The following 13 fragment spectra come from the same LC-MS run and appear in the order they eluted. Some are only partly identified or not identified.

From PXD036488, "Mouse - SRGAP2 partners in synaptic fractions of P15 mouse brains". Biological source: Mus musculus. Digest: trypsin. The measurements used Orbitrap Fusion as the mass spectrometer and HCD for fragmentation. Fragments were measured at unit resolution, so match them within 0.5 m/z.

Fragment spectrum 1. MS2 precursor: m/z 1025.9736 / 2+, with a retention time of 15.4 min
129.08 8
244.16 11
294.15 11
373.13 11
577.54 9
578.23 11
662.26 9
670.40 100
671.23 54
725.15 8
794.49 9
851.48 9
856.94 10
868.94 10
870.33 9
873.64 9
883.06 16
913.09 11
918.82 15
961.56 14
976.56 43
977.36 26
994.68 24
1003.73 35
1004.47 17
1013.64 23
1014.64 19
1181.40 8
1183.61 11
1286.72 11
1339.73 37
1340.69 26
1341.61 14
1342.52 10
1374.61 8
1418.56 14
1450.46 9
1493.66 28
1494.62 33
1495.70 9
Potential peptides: unidentified

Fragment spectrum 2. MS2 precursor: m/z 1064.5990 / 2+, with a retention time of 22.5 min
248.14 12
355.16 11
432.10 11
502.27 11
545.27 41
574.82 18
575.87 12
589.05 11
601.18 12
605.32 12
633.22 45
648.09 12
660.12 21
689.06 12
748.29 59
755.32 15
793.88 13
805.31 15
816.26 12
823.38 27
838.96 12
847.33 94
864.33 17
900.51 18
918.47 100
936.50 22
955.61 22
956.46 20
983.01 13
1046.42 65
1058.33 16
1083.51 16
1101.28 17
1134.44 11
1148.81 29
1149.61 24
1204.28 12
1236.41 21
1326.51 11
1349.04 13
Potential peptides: no confident match

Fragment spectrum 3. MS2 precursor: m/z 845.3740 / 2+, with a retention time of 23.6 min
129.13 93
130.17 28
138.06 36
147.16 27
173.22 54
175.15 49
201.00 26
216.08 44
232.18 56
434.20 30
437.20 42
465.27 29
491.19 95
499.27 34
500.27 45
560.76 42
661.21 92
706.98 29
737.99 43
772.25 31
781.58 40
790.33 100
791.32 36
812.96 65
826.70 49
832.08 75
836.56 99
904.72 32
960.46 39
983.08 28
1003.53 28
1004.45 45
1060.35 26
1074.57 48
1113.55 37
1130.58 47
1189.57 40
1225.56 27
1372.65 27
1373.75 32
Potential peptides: {"GGGGSGQDNGLEGLGSDGR": "99%"}
Precursor error: -0.9 ppm; Cleavages seen: 9 of 18; Species: Mus musculus; Residues the ladder does not order: G1-Q7, G10-L11, G13-L14, S16-D17
Fragment assignments: 175.15 (y(1)), 201.00 (a(4)), 232.18 (y(2)), 434.20 (y(4)), 491.19 (y(5)), 661.21 (y(7)), 790.33 (y(8)), 791.32 (y(8)+i), 836.56 (precursor-H2O²⁺), 960.46 (y(10)), 1074.57 (y(11)), 1189.57 (y(12))

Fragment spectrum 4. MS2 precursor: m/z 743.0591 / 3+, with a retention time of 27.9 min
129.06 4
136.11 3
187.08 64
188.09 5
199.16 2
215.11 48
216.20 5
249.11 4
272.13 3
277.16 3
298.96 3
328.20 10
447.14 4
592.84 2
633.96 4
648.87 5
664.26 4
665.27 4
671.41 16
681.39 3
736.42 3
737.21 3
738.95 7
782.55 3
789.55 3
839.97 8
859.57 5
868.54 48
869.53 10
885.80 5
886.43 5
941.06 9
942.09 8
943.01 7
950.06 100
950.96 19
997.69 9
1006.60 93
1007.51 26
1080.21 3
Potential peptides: unidentified

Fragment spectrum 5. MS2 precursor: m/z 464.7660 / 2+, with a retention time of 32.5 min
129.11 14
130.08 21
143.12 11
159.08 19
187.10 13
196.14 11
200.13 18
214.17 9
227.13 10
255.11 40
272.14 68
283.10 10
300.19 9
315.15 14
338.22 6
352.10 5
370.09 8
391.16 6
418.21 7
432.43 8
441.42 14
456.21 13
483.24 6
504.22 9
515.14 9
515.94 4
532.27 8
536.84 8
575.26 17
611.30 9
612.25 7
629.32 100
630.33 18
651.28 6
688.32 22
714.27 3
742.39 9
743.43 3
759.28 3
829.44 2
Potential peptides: {"WLPNGTLK": "90%"}
Precursor error: -0.4 ppm; Cleavages seen: 4 of 7; Residues the ladder does not order: G5-K8
Fragment assignments: 129.11 (y(1)-H2O), 130.08 (y(1)-NH3), 272.14 (a(2)), 300.19 (b(2)), 315.15 (y(6)²⁺), 418.21 (y(4)), 483.24 (a(4)), 532.27 (y(5)), 611.30 (y(6)-H2O), 629.32 (y(6)), 630.33 (y(6)+i), 651.28 (b(6)-H2O), 742.39 (y(7)), 743.43 (y(7)+i)

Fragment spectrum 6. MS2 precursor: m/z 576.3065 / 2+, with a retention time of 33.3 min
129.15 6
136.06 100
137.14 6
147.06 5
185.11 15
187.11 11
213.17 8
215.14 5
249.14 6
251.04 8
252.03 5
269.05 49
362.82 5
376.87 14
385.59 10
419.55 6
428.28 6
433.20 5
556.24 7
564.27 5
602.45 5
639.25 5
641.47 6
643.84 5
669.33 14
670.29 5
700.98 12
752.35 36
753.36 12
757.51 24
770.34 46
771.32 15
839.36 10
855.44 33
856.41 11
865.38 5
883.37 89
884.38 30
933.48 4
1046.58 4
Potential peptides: {"GGGREVITIYS": "90%"}
Precursor error: +0.2 ppm; Cleavages seen: 5 of 10; Residues the ladder does not order: G1-V6
Fragment assignments: 136.06 (imm Y), 251.04 (y(2)-H2O), 269.05 (y(2)), 385.59 (b(8)²⁺), 556.24 (b(6)), 669.33 (b(7)), 670.29 (b(7)+i), 752.35 (b(8)-H2O), 770.34 (b(8)), 771.32 (b(8)+i), 855.44 (a(9)), 865.38 (b(9)-H2O), 883.37 (b(9)), 884.38 (b(9)+i), 1046.58 (b(10))

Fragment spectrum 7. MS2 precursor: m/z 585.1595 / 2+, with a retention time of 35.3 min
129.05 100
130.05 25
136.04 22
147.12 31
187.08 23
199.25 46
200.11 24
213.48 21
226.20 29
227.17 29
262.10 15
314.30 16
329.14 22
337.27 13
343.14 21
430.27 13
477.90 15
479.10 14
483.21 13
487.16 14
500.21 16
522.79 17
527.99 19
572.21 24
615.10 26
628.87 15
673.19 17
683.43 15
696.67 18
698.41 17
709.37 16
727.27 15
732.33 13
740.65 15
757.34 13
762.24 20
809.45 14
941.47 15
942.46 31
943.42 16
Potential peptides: not identified

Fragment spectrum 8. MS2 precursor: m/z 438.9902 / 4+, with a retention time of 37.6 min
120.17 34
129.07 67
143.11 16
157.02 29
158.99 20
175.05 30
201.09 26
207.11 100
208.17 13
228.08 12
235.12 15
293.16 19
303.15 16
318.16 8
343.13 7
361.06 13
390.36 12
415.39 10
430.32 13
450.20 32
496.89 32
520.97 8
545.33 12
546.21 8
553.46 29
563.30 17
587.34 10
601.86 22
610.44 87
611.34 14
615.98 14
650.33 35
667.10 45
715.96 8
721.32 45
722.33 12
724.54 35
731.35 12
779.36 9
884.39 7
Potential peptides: {"SFADINLYREQIKR": "99%"}
Precursor error: -0.1 ppm; Cleavages seen: 9 of 13; Species: Mus musculus; Residues the ladder does not order: S1-F2, R9-I12
Fragment assignments: 120.17 (imm F), 157.02 (y(1)-H2O), 175.05 (y(1)), 207.11 (a(2)), 235.12 (b(2)), 303.15 (y(2)), 415.39 (y(6)²⁺), 496.89 (y(7)²⁺), 553.46 (y(8)²⁺), 610.44 (y(9)²⁺), 667.10 (y(10)²⁺), 724.54 (y(11)²⁺)

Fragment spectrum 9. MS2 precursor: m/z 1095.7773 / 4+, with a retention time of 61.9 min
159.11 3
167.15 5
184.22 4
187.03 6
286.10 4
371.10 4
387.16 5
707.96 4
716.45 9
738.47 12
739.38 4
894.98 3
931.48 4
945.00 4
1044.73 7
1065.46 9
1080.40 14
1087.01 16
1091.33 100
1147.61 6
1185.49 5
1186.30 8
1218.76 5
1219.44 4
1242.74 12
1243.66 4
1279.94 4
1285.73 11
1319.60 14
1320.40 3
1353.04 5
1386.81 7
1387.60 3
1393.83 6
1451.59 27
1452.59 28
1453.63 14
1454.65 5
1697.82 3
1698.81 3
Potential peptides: not identified

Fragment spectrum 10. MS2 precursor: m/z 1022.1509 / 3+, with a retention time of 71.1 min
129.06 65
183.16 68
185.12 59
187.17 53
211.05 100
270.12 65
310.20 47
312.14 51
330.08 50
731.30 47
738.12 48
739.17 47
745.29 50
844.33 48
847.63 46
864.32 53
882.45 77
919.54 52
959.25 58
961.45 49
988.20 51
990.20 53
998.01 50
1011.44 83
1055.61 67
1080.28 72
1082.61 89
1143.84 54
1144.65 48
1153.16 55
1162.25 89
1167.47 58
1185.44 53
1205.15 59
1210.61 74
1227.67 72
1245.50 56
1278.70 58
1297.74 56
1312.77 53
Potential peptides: {"NSHSSSYTPNSFSSEELQAEPLDLSLPK": "90%"}
Precursor error: -0.0 ppm; Cleavages seen: 6 of 27; Species: Mus musculus; Residues the ladder does not order: N1-T8, N10-L17, P21-K28
Fragment assignments: 129.06 (y(1)-H2O), 864.32 (b(8)), 882.45 (y(8)), 961.45 (b(9)), 1011.44 (y(9)), 1082.61 (y(10)), 1210.61 (y(11))

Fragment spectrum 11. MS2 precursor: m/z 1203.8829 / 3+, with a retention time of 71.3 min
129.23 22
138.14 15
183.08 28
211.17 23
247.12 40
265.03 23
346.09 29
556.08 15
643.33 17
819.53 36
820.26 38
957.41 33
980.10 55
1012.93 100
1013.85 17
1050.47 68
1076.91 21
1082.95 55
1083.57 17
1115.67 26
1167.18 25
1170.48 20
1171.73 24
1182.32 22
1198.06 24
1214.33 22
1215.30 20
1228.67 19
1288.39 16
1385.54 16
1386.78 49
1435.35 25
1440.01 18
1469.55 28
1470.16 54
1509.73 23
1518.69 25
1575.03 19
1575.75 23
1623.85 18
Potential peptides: not identified

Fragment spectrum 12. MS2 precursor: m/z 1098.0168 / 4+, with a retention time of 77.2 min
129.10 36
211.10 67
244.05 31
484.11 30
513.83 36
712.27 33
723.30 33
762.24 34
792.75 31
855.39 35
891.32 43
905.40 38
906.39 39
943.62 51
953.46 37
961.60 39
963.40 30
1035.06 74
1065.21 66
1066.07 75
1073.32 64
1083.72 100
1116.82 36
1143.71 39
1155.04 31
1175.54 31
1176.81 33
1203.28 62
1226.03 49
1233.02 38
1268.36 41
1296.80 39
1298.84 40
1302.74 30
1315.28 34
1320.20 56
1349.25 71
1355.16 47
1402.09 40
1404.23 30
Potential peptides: unknown

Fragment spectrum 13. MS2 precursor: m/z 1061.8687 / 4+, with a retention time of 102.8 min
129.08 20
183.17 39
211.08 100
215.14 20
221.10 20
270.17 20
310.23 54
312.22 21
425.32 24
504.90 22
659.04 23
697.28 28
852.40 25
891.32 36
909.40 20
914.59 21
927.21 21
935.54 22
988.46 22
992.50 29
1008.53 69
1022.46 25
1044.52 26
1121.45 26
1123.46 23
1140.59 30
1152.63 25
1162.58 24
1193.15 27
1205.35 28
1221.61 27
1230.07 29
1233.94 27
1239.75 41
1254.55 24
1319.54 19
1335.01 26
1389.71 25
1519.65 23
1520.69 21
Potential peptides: unknown